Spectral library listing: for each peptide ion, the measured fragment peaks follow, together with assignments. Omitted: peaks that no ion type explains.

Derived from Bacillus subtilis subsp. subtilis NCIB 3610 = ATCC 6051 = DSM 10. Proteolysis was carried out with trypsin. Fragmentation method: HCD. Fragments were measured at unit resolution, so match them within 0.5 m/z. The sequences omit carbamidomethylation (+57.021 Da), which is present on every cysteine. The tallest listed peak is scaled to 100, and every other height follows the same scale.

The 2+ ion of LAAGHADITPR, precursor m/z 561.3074
272.24 = 22% [y2];
373.17 = 18% [y3];
405.19 = 74% [y7²⁺];
433.82 = 56% [y8²⁺];
450.26 = 21% [b5];
469.46 = 88% [y9²⁺];
486.21 = 56% [y4];
504.74 = 75% [y10²⁺];
552.58 = 27% [parent-H2O²⁺];
601.27 = 45% [y5];
636.24 = 18% [b7];
672.31 = 100% [y6];
673.35 = 15% [y6 isotope];
809.43 = 26% [y7];
866.35 = 29% [y8];
937.34 = 29% [y9];
938.36 = 13% [y9 isotope]
Est. probability: 99%

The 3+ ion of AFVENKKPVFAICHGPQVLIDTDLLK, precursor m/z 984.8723
219.09 = 100% [b2];
260.17 = 44% [y2];
318.25 = 35% [b3];
373.30 = 42% [y3];
447.22 = 20% [b4];
488.24 = 20% [y4];
589.44 = 56% [y5];
642.27 = 17% [b17³⁺];
704.29 = 28% [y6];
800.30 = 21% [b7-NH3 or y7-NH3];
805.30 = 22% [y14²⁺];
817.35 = 43% [y7 or b7];
962.59 = 20% [b17²⁺];
979.25 = 20% [parent-H2O³⁺];
1012.52 = 26% [b18²⁺ or y9-NH3];
1068.43 = 35% [y19²⁺ or b19²⁺];
1125.28 = 27% [b20²⁺];
1183.05 = 16% [b21²⁺]
Est. probability: 99%

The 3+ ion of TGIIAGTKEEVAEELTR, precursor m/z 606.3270
259.07 = 19% [y2-NH3];
272.15 = 66% [b3];
276.26 = 26% [y2];
389.17 = 22% [y3];
518.26 = 28% [y4];
602.26 = 23% [y10²⁺];
647.19 = 38% [y5];
652.96 = 16% [y11²⁺];
681.47 = 47% [y12²⁺];
716.93 = 100% [y13²⁺];
718.23 = 73% [y6];
764.56 = 20% [y14-H2O²⁺];
773.57 = 94% [y14²⁺];
817.33 = 30% [y7];
946.38 = 53% [y8];
947.42 = 17% [y8 isotope];
1000.45 = 29% [b10];
1075.49 = 47% [y9];
1076.41 = 22% [y9 isotope];
1099.40 = 19% [b11]
Est. probability: 99%

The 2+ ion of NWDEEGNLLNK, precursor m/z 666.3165
244.04 = 12% [y2-NH3];
261.10 = 41% [y2];
273.12 = 100% [a2];
283.14 = 15% [b2-H2O];
284.14 = 27% [b2-NH3];
301.20 = 43% [y5²⁺ or b2];
374.23 = 33% [y3];
487.27 = 11% [y4];
545.10 = 11% [b4];
769.34 = 10% [y7-H2O];
787.33 = 15% [y7];
916.40 = 26% [y8];
1031.40 = 63% [y9];
1032.52 = 23% [y9 isotope]
Est. probability: 99%